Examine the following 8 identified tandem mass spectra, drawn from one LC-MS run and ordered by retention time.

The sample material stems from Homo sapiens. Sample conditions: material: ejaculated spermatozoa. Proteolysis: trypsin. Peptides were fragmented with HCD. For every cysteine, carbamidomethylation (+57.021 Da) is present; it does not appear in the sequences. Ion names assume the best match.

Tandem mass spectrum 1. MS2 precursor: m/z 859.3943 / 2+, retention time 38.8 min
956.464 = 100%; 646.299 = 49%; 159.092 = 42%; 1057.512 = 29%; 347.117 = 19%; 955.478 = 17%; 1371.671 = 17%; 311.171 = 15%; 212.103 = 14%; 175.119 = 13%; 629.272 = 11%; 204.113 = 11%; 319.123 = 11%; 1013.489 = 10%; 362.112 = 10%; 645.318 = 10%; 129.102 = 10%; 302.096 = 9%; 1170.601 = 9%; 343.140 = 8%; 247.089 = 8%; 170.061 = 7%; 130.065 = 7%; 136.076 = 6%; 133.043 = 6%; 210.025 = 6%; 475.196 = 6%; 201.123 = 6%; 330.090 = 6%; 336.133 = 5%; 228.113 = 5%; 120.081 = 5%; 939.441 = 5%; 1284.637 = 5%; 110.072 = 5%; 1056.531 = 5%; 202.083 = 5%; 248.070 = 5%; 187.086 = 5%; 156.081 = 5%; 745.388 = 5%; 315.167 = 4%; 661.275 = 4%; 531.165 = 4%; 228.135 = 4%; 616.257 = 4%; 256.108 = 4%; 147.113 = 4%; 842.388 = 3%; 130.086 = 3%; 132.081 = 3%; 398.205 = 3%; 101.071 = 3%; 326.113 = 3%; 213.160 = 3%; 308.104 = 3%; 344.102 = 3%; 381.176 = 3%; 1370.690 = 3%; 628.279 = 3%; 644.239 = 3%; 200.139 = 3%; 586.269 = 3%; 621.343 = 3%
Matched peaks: y1 = 175.12; y5 = 646.30; y8 = 956.46; y9 = 1057.51; y10 = 1170.60; y11 = 1284.64; y12 = 1371.67; b2 = 347.12; b5 = 661.28; y5-17 = 629.27; y7-17 = 842.39; y8-17 = 939.44; b4-17 = 531.17; a2 = 319.12; int. NL-28 = 200.14; int. SN = 202.08; int. PN = 212.10; int. NL = 228.14; int. CS = 248.07; int. PNV = 311.17; int. SNL = 315.17; int. CSN-18 = 344.10; int. CSN = 362.11; int. CSNL = 475.20; immonium C(cam) = 133.04; immonium W = 159.09
Interpretation: WCSNLTPNVPN(deam)VCR, probability 0.99
Modified residues: deamidation on N11

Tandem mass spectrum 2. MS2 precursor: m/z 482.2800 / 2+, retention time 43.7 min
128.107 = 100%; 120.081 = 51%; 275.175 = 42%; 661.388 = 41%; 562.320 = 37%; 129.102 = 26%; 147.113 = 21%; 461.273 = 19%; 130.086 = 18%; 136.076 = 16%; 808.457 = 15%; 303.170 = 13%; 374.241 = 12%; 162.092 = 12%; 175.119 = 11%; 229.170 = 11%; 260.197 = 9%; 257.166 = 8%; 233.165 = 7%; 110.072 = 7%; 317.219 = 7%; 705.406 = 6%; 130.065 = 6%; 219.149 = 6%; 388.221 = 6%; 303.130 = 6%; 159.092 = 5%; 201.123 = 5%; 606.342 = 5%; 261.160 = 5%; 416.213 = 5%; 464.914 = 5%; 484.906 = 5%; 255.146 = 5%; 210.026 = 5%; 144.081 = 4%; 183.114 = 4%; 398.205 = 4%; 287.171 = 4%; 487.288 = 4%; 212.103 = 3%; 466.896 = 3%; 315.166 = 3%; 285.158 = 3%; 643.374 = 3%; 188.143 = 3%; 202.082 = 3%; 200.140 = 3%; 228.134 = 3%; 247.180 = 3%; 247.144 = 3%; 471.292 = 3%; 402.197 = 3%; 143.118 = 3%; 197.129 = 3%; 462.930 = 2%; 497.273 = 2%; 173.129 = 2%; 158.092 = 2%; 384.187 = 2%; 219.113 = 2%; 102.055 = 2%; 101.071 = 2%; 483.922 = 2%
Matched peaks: y1 = 147.11; y2 = 260.20; y3 = 317.22; y4 = 374.24; y5 = 461.27; y6 = 562.32; y7 = 661.39; y8 = 808.46; b2 = 303.17; y1-18 = 129.10; y1-17 = 130.09; y7-18 = 643.37; b2-18 = 285.16; a1 = 128.11; a2 = 275.18; int. VT-28 = 173.13; int. VT-18 = 183.11; int. VT = 201.12; int. SGG = 202.08; int. FV-28 = 219.15; int. GGL = 228.13; int. FV = 247.14; int. TSGG = 303.13; int. SGGL = 315.17; immonium F = 120.08
Interpretation: (ac)-LFVTSGGLK, probability 0.99
Modified residues: acetylation on the N-terminus

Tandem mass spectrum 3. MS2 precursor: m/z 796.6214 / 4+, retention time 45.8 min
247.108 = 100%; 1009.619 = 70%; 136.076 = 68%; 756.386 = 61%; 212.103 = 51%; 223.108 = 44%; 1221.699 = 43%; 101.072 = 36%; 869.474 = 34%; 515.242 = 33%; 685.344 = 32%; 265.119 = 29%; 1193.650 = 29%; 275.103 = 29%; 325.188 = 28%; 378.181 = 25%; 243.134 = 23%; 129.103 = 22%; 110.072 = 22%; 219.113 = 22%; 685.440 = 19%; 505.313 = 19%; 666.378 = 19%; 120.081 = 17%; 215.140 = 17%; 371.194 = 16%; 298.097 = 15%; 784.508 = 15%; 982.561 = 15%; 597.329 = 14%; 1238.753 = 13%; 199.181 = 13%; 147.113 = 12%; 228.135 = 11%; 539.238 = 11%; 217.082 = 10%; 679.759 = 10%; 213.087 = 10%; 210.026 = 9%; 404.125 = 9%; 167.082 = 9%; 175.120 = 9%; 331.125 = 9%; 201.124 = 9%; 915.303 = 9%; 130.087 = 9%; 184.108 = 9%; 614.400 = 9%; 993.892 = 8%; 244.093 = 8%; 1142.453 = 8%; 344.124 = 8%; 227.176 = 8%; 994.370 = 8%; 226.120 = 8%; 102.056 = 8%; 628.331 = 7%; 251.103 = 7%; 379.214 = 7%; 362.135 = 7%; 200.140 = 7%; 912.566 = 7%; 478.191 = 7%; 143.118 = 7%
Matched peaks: y1 = 147.11; y3 = 378.18; y4 = 515.24; y5 = 628.33; y6 = 685.34; y7 = 756.39; y8 = 869.47; y9 = 982.56; y11 = 1193.65; y11(2+) = 597.33; y1-18 = 129.10; y1-17 = 130.09; y2-18 = 200.14; y2-17 = 201.12; b2-18 = 275.10; b3-18 = 362.14; a1 = 102.06; a2 = 265.12; int. LNP = 325.19; int. SEN = 331.13; int. AGIH = 379.21; int. DCQ = 404.13; immonium Q = 101.07; immonium H = 110.07; immonium Y = 136.08
Interpretation: (ac)-SYSENLCHVDCQDLLNPNLLAGIHCAK, probability 0.90
Modified residues: acetylation on the N-terminus

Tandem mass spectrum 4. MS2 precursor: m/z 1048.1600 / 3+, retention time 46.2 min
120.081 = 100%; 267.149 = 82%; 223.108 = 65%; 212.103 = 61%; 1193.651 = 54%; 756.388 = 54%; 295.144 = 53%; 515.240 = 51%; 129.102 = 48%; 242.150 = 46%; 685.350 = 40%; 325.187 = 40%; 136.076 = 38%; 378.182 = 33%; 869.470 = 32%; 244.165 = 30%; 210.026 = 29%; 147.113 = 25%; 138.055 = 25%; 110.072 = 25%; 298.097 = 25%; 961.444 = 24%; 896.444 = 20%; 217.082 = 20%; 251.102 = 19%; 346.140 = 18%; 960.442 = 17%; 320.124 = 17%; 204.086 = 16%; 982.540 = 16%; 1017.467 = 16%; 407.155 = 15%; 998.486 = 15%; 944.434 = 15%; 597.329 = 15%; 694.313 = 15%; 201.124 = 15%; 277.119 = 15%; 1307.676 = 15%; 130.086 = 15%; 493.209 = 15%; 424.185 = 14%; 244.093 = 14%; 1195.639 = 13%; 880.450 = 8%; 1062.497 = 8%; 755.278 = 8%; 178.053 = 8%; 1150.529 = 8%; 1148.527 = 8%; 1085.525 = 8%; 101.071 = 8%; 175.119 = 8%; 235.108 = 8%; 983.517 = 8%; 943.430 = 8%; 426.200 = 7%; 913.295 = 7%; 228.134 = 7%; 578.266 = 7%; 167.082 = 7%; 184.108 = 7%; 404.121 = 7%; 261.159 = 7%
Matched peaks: y1 = 147.11; y3 = 378.18; y4 = 515.24; y6 = 685.35; y7 = 756.39; y8 = 869.47; y9 = 982.54; y11 = 1193.65; y11(2+) = 597.33; y12 = 1307.68; b2 = 251.10; b6 = 694.31; y1-18 = 129.10; y1-17 = 130.09; y2-17 = 201.12; y16-17(2+) = 880.45; b3-18 = 320.12; a2 = 223.11; int. LAG = 242.15; int. LNP = 325.19; immonium Q = 101.07; immonium H = 110.07; immonium Y = 136.08
Interpretation: SYSENLCHVDCQDLLNPNLLAGIHCAK with an M+1 precursor, probability 0.90
Modified residues: only the fixed ones

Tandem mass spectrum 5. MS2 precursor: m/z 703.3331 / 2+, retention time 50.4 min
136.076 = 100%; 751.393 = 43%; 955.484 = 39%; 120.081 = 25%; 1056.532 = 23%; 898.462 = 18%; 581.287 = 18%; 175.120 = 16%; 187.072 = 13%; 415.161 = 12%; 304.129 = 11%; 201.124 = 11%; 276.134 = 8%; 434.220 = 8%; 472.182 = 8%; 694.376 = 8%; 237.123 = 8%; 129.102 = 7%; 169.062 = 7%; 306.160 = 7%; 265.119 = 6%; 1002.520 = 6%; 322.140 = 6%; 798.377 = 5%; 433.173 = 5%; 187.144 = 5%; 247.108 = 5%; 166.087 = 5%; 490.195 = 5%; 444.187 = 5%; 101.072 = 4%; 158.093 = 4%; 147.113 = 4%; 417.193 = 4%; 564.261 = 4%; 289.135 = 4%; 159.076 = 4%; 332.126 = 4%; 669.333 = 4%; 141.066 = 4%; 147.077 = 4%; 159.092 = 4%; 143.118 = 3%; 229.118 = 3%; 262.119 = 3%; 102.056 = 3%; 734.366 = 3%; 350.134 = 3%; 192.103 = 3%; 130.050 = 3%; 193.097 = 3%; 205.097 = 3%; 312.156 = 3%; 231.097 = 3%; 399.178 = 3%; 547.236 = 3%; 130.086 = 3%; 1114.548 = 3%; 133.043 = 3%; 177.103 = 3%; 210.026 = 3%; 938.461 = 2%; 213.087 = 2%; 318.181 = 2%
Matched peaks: y1 = 175.12; y2 = 306.16; y3 = 434.22; y4 = 581.29; y5 = 694.38; y6 = 751.39; y7 = 898.46; y8 = 955.48; y9 = 1056.53; b2 = 187.07; b3 = 350.13; y1-17 = 158.09; y2-17 = 289.14; y3-17 = 417.19; y4-17 = 564.26; y6-17 = 734.37; y8-17 = 938.46; b2-18 = 169.06; b3-18 = 332.13; b4-18 = 433.17; b5-18 = 490.20; a1 = 102.06; a2 = 159.08; a3 = 322.14; int. GF-28 = 177.10; int. GF = 205.10; int. YT-28 = 237.12; int. YT-18 = 247.11; int. GFG = 262.12; int. YT = 265.12; int. FQ = 276.13; int. FGL = 318.18; immonium Q = 101.07; immonium F = 120.08; immonium Y = 136.08
Interpretation: EGYTGFGLFQMR, probability 0.99
Modified residues: none

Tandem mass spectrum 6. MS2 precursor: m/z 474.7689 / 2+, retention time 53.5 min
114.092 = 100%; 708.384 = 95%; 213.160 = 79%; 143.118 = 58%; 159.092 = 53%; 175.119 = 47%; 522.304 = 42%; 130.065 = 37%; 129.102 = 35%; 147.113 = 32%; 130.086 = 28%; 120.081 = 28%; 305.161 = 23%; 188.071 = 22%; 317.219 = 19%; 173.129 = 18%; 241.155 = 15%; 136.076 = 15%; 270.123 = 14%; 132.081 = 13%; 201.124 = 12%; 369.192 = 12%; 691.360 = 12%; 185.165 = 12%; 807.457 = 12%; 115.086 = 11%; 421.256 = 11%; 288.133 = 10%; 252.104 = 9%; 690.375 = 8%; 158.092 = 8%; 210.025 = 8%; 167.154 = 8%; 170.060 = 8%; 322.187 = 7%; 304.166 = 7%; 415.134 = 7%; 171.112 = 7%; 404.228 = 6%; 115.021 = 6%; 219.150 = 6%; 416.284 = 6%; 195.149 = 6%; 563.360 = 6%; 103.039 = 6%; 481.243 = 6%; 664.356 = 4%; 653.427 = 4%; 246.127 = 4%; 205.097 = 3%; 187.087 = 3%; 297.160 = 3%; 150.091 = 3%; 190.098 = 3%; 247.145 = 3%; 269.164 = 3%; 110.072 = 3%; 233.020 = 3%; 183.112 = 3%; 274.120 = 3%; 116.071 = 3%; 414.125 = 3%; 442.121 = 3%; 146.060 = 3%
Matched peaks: y1 = 175.12; y2 = 322.19; y3 = 421.26; y4 = 522.30; y5 = 708.38; y6 = 807.46; y6(2+) = 404.23; b2 = 241.16; y1-17 = 158.09; y2-17 = 305.16; y5-18 = 690.38; y5-17 = 691.36; a1 = 114.09; a2 = 213.16; int. TV-28 = 173.13; int. TV-18 = 183.11; int. TV = 201.12; int. VF-28 = 219.15; int. VF = 247.15; int. WT-18 = 270.12; int. WT = 288.13; immonium F = 120.08; immonium W = 159.09
Interpretation: (ac)-VVWTVFR, probability 0.99
Modified residues: acetylation on the N-terminus

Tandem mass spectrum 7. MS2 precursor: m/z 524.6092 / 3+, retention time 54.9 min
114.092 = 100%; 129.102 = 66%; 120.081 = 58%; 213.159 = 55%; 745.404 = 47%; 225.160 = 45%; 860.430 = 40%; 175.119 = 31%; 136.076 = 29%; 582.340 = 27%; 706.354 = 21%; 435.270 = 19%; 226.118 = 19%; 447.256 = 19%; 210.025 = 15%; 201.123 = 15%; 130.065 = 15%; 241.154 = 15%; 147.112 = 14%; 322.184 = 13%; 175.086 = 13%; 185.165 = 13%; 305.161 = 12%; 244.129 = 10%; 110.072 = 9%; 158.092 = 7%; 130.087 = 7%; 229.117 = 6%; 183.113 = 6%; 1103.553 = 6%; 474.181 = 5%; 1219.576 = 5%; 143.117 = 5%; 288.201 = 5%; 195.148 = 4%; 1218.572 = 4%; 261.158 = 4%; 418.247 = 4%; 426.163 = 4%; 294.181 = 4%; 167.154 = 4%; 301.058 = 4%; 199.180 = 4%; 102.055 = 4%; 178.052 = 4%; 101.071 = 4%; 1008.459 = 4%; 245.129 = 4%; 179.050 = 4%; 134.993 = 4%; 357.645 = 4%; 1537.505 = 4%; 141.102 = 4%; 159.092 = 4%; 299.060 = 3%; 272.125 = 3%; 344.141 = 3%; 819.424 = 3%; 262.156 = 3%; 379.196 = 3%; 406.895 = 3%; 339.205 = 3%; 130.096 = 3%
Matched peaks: y1 = 175.12; y2 = 322.18; y3 = 435.27; y4 = 582.34; y5 = 745.40; y6 = 860.43; y8 = 1103.55; y9 = 1218.57; b2 = 241.15; y1-17 = 158.09; y2-17 = 305.16; y3-17 = 418.25; a1 = 114.09; a2 = 213.16; int. LD-28 = 201.12; int. LD = 229.12; int. DK = 244.13; int. FL = 261.16; int. DYF = 426.16; int. DDKD = 474.18; immonium F = 120.08; immonium Y = 136.08; y9 isotope = 1219.58
Interpretation: (ac)-VVLDDKDYFLFR, probability 0.99
Modified residues: acetylation on the N-terminus

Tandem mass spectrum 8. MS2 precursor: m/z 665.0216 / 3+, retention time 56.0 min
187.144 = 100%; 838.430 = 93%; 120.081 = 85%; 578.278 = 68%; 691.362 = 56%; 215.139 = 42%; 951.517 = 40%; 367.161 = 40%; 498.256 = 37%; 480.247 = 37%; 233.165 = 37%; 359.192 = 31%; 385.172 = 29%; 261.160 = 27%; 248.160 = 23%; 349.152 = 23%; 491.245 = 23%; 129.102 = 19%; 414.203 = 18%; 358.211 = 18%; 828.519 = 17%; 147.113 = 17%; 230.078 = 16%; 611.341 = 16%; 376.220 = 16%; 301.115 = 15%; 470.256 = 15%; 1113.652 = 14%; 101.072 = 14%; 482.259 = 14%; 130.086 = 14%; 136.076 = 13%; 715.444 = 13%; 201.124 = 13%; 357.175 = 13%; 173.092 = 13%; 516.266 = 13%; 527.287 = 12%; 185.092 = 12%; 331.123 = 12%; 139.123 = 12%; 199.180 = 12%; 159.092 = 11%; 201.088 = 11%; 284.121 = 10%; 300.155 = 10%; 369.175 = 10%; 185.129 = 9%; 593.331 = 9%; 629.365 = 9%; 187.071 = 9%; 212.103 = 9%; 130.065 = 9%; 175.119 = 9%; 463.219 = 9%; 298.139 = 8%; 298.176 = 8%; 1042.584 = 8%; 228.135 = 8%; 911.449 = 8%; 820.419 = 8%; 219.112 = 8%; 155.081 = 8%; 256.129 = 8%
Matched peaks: y1 = 147.11; y2 = 248.16; y3 = 376.22; y4 = 491.25; y5 = 578.28; y6 = 691.36; y7 = 838.43; y8 = 951.52; b2 = 201.09; b5 = 516.27; y1-18 = 129.10; y1-17 = 130.09; y3-18 = 358.21; y3-17 = 359.19; y7-18 = 820.42; b3-18 = 284.12; b4-18 = 385.17; b5-18 = 498.26; b6-18 = 611.34; b9-18 = 911.45; a2 = 173.09; int. IA = 185.13; int. AD = 187.07; int. TI-28 = 187.14; int. LS = 201.12; int. TI = 215.14; int. NI = 228.14; int. DN = 230.08; int. IF-28 = 233.17; int. IF = 261.16; int. IAD = 300.16; int. ADN = 301.12; int. SDQ = 331.12; int. FLSD = 463.22; immonium Q = 101.07; immonium F = 120.08
Interpretation: Q(deam)ATTIIADNIIFLSDQTK, probability 0.99
Modified residues: deamidation on Q1